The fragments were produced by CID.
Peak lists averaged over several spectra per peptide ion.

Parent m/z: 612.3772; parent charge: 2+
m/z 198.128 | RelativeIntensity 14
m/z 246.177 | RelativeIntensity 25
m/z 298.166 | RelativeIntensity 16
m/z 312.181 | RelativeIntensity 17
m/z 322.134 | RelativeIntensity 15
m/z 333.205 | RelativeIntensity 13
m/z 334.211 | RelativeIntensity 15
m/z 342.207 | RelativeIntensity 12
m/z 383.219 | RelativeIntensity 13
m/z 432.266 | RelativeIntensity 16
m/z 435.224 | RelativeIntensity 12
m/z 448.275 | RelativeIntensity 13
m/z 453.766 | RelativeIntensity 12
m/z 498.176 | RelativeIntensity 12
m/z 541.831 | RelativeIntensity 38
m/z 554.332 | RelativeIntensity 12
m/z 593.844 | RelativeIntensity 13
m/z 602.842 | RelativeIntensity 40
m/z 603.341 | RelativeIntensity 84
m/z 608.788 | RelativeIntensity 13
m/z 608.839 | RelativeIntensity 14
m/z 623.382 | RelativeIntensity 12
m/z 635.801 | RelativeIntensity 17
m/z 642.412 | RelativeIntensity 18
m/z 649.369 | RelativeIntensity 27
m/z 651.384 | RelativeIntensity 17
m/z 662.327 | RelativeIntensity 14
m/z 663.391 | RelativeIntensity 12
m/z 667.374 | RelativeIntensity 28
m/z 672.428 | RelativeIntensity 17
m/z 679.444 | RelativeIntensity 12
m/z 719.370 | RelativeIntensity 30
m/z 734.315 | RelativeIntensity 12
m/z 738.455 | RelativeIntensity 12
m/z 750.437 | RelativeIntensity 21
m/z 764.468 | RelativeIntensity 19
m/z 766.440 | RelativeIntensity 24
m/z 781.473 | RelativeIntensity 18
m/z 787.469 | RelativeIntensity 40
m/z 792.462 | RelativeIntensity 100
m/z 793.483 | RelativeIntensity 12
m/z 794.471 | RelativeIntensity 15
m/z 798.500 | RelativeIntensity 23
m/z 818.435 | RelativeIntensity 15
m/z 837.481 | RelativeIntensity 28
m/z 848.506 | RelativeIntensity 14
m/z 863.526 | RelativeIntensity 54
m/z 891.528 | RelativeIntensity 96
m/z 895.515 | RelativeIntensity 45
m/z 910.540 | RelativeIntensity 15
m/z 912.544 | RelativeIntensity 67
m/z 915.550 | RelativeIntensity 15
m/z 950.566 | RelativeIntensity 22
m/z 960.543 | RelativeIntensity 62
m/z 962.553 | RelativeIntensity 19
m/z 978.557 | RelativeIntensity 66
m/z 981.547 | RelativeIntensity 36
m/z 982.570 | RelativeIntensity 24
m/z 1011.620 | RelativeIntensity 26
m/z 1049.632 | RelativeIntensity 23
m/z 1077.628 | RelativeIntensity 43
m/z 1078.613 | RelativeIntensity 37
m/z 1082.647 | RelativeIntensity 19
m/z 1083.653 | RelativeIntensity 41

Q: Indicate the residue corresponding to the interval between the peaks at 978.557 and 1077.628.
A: The distance between the peaks is 99.071, which fits the residue mass of valine (V), 99.068.

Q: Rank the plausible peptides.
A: [Acetyl]-VAVNRPLVSVK
Probability correct: 99%

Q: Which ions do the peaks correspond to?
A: 246.177: y2, 312.181: b3, 333.205: y3, 432.266: y4, 448.275: y8-NH3++, 541.831: y10++, 642.412: y6, 764.468: a7, 781.473: y7-NH3, 792.462: b7, 798.500: y7, 863.526: a8, 891.528: b8, 895.515: y8-NH3, 912.544: y8, 950.566: a9, 960.543: b9-H2O, 978.557: b9, 1011.620: y9, 1049.632: a10, 1077.628: b10, 1082.647: y10

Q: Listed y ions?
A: y2, y3, y4, y6, y7, y8, y9 and y10.

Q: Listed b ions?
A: b3, b7, b8, b9 and b10.

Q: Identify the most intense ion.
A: mz=792.462; ion=b7; description=the first 7 residues (VAVNRPL), charge 1+